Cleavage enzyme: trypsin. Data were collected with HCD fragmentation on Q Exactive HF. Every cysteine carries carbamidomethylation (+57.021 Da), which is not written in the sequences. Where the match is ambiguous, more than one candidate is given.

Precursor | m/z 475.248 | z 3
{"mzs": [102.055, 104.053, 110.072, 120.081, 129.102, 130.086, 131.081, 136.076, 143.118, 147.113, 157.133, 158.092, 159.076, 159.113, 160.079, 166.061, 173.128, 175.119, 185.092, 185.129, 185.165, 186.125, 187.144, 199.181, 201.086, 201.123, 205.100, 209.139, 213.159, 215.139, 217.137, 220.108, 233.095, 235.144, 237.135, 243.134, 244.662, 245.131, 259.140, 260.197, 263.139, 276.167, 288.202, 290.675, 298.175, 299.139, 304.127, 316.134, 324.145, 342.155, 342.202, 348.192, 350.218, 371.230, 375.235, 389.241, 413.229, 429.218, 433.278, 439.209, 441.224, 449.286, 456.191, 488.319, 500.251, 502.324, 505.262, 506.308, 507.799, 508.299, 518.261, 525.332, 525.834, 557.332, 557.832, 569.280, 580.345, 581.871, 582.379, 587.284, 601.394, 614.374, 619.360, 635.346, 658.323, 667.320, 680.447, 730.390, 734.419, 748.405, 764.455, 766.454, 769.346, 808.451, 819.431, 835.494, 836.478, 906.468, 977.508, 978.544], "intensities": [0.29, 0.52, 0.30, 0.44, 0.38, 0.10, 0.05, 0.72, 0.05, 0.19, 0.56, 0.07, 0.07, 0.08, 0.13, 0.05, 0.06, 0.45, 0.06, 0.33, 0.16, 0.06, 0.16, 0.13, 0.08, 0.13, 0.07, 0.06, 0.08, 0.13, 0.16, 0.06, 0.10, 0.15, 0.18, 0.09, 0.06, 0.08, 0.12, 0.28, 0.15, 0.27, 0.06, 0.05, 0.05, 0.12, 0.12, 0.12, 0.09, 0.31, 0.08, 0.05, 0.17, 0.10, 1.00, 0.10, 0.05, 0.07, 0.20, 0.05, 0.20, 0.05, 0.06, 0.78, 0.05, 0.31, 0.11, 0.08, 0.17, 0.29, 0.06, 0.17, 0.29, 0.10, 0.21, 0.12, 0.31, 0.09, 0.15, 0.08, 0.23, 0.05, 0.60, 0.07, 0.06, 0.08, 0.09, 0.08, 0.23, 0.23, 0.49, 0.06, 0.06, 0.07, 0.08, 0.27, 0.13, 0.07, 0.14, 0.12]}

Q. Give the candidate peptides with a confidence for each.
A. MTTLASAEMIVTR
Assignment confidence: 0.99

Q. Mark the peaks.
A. imm E (102.055), imm M (104.053), y1-NH3 (158.092), y1 (175.119), a2 (205.100), b2 (233.095), y4 2+ (244.662), y2-NH3 (259.140), y2 (276.167), b3-H2O (316.134), y3 (375.235), b4-H2O (429.218), y4 (488.319), b5-H2O (500.251), b5 (518.261), b6-H2O (587.284), y5 (619.360), b7-H2O (658.323), y6-H2O (730.390), y6 (748.405), y7 (819.431), y8 (906.468), y9 (977.508)

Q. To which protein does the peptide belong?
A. EF-hand domain-containing protein (pdam_00003990, A0A3M6TE70, Pocillopora damicornis), residues 386 to 398 (not unique: other genes encoding it, 1).

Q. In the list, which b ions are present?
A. b2 and b5.